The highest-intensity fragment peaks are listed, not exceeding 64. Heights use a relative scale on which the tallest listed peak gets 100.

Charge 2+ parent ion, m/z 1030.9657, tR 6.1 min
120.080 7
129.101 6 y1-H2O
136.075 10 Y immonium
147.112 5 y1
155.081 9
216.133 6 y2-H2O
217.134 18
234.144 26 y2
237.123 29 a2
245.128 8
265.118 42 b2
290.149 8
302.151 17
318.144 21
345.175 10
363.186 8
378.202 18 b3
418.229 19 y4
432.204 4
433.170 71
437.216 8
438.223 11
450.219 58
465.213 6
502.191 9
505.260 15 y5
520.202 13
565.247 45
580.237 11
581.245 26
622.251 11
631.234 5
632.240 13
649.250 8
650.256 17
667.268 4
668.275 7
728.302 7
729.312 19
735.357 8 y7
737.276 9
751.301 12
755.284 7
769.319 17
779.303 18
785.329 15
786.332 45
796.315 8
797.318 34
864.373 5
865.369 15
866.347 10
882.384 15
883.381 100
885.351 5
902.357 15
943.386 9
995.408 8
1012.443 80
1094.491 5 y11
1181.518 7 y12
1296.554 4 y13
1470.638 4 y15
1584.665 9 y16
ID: TYLVNSSDSGSSQTESPSSK (near certain)
Modifications: none
Formula: C83H133N23O38
Theoretical neutral mass: 2059.9182 Da
Precursor error: -0.6 ppm
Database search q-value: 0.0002
Measured neutral mass: 2059.917 Da

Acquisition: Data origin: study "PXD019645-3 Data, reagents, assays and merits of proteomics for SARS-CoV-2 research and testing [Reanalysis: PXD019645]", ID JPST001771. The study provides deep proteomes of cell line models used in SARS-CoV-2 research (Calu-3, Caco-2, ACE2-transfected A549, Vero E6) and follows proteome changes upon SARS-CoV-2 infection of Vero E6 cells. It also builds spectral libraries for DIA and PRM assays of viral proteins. Experimental condition: material: cells. The digesting enzyme was trypsin. The data come from Orbitrap Fusion Lumos.